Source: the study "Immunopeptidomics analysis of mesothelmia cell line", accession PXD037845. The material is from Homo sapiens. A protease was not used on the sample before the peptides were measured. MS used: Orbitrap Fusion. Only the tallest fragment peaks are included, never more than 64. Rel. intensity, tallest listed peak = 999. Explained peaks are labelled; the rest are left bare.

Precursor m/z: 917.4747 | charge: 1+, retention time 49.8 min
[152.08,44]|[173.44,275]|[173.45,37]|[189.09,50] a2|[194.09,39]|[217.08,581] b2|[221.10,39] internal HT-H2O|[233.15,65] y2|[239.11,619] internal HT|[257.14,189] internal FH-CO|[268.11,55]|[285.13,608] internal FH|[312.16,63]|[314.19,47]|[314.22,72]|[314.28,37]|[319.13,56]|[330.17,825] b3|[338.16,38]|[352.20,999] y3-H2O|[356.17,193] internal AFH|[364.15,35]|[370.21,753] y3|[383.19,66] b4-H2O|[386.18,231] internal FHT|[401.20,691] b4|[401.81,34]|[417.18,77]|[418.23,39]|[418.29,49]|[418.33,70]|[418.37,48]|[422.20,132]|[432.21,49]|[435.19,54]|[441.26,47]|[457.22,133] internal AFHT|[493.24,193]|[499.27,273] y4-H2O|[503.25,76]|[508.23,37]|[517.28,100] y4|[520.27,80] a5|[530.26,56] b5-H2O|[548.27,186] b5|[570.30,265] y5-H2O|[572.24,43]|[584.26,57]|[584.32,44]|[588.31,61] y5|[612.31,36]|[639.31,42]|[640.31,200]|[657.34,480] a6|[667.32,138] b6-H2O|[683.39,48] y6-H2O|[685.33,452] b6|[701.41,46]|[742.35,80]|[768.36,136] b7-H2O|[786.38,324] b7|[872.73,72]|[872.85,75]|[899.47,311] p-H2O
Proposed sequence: SEIAFHTI (80%); or SELAFHTL (15%)